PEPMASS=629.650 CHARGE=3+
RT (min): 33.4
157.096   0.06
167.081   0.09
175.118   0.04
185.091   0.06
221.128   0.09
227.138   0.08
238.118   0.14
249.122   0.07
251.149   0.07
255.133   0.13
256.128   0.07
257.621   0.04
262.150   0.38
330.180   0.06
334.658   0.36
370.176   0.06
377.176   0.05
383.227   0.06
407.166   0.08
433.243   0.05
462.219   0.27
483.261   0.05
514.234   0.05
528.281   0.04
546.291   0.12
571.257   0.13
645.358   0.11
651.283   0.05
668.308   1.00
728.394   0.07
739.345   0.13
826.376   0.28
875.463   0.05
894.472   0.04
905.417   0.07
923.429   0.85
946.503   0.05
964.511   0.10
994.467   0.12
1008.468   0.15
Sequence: (+26)-IDKYVTFAPSAPGHDSR
ID confidence: 0.90
Could also be: none
Mods: an acetaldehyde adduct on the N-terminus
Calculated monoisotopic mass: 1885.9323 Da
Matched intensity: 93%
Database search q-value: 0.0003
Species: Flavobacterium johnsoniae
Neutral mass: 1885.928 Da
Order not shown by the fragments: I1-D2, T6-F7
Labelled peaks:
internal PS-CO 157.096
internal PS-H2O 167.081
y(1) 175.118
internal PS 185.091
internal TF-CO 221.128
a(2) 227.138
internal APS-H2O 238.118
internal TF 249.122
b(2) 255.133
internal APS 256.128
y(4)(2+) 257.621
y(2) 262.150
y(6)(2+) 334.658
y(7)(2+) 370.176
y(3) 377.176
b(3) 383.227
internal PGHD 407.166
y(9)(2+) 462.219
y(4) 514.234
b(4)-H2O 528.281
b(4) 546.291
y(5) 571.257
b(5) 645.358
y(6)-NH3 651.283
y(6) 668.308
b(6)-H2O 728.394
y(7) 739.345
y(8) 826.376
b(7)-H2O 875.463
y(9)-H2O 905.417
y(9) 923.429
b(8)-H2O 946.503
b(8) 964.511
y(10) 994.467

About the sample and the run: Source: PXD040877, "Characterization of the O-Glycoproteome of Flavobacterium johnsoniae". Sample from Flavobacterium johnsoniae UW101. The study characterises the O-glycoproteome of the gliding Bacteroidota bacterium Flavobacterium johnsoniae, identifying glycosylation sites and the major glycan structure. Cells were fractionated into membrane (cell envelope), soluble and culture fluid fractions. Each fraction was separated by SDS-PAGE into 12 bands and analysed. The sample: strain: UW101; extract: SDS-PAGE gel bands, trypsin digest. enzyme=trypsin. The mass spectrometer was Orbitrap Fusion Lumos.